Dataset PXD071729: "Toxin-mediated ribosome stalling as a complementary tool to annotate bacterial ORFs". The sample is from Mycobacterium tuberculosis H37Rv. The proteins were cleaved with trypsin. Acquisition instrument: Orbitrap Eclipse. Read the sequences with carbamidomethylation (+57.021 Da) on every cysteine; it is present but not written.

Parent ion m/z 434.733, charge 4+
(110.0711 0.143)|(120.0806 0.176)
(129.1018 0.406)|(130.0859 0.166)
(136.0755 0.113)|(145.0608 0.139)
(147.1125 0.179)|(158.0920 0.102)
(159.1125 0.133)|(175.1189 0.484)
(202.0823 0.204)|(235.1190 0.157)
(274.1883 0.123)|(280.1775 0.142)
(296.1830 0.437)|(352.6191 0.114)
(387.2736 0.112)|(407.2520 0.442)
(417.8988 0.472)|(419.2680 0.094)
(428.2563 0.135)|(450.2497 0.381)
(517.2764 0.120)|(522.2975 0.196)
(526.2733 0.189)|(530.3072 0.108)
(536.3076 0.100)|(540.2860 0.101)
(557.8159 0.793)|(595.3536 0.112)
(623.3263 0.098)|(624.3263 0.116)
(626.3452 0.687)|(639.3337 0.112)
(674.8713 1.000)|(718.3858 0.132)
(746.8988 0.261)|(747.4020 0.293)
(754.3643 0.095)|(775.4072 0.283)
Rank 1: VSGGSPHAIREEELVR, probability 99%
Formula: C73H122N24O25
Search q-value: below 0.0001
Protein: N-acetylmuramoyl-L-alanine amidase CwlM (cwlM, L7N653)
Order taken from the database: V1-S2, I9-E13
Labelled peaks:
y11++	674.87
y9++	557.82
y10++	626.35
y1	175.12
y10+++	417.90
y11+++	450.25
y13++ 13C	747.40
y14++	775.41
y13++	746.90
int SGG	202.08
y8++	522.30
int PH	235.12
Imm-H	110.07
int SG	145.06
a2	159.11
y12++	718.39
y2	274.19
y14+++	517.28
y3	387.27
y1-NH3	158.09